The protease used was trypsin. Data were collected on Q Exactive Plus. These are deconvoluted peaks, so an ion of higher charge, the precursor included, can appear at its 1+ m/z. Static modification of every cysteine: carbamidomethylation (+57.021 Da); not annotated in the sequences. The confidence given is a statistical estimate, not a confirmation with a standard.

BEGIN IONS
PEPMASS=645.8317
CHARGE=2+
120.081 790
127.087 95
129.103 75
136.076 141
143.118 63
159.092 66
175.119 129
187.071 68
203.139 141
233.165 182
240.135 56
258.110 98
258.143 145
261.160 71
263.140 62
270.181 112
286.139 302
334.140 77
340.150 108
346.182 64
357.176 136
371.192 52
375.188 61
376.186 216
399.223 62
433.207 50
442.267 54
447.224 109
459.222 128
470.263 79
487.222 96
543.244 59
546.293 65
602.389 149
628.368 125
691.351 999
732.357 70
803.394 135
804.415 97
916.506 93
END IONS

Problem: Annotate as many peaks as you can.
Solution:
y2 +IA 203.139
y4 +DG 375.188
b2 +LF 261.160
b3 +D 376.186
b4 +A 447.224
b5 +V 546.293
b7 +GE 732.357
b8 +A 803.394
y4-18 357.176
y5-18 470.263
a2 233.165
int(GEA) 258.110
int(DAV) 286.139
int(FDA) 334.140
int(GEAL) 371.192
int(LDGI) 399.223
int(FDAV) 433.207
imm(F) 120.081

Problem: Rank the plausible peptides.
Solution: LFDAVGEALDGIA
Certainty: secure, 99%
Next best: none close

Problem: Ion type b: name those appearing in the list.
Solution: b2, b3, b4, b5, b7 and b8.

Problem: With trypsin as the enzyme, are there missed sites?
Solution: No site was missed.

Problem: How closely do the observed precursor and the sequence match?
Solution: The mass error is -1.1 ppm, as the calculated m/z is 645.8324.